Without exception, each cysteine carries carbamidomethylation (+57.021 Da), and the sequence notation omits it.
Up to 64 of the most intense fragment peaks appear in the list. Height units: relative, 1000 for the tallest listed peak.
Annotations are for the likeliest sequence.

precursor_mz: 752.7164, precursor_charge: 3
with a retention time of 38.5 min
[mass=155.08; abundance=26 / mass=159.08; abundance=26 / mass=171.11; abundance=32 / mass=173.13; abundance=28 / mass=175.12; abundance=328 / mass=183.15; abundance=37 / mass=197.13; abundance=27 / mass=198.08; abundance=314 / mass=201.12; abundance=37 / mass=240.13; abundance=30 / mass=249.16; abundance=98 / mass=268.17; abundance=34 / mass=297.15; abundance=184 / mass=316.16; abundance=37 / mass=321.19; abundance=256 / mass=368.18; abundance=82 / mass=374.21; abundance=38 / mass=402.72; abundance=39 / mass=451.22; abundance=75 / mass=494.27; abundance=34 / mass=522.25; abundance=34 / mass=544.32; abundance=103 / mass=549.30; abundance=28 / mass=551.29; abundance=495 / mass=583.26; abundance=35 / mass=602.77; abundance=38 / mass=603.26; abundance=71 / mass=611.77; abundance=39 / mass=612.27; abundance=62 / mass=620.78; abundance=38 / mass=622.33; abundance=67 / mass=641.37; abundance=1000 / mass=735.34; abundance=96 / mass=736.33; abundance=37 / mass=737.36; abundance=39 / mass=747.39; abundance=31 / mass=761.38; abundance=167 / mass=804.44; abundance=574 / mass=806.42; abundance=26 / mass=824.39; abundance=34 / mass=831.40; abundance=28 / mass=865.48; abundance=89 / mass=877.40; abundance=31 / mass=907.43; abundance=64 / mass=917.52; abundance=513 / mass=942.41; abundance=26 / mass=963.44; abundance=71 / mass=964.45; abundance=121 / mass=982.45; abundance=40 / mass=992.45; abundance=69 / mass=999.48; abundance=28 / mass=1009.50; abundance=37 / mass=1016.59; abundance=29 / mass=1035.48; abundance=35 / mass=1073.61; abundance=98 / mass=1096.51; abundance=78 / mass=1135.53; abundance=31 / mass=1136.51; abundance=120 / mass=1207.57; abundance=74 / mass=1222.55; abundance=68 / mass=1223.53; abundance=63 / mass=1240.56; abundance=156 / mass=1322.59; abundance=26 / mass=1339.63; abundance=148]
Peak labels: 175.12 y(1)+, 374.21 y(3)+, 544.32 y(5)+, 641.37 y(6)+, 321.19 y(6)++, 804.44 y(7)+, 402.72 y(7)++, 917.52 y(8)+, 1016.59 y(9)+, 1073.61 y(10)+, 494.27 b(5)+, 622.33 b(6)+, 737.36 b(7)+, 824.39 b(8)+, 982.45 b(10)+, 1096.51 b(11)+, 1240.56 b(13)+, 620.78 b(13)++, 1339.63 b(14)+, 240.13 b(3)-H2O+, 907.43 b(9)-H2O+, 964.45 b(10)-H2O+, 583.26 b(12)-H2O++, 1222.55 b(13)-H2O+, 1223.53 b(13)-NH3+, 611.77 b(13)-H2O++, 612.27 b(13)-NH3++, 1322.59 b(14)-NH3+, 155.08 int(PG), 159.08 int(TG), 171.11 int(GL), 173.13 int(SL-CO), 201.12 int(SL), 268.17 int(PGL)
Potential peptides:
* GSLVHQDSTGNSGVIYPGLAQR (confidence 99%)
PTMs: none | Chemical formula: C96H154N30O33 | Monoisotopic mass: 2255.1295 Da | Mass error: -0.9 ppm | Share of listed intensity explained: 63% | Bond coverage: 14 of 21 | Source protein: PIRIN-like protein (FRAAL1705, Q0RQ19) | Location: 79-100 | Species: Frankia alni | Neutral mass: 2255.127 Da | Residues whose order the peaks leave open: G1-H5, T9-G10, G18-L19, A20-Q21

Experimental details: The material is from Frankia alni ACN14a. The sample: strain: ACN14a. Protein digestion was performed with trypsin. Run on Q Exactive.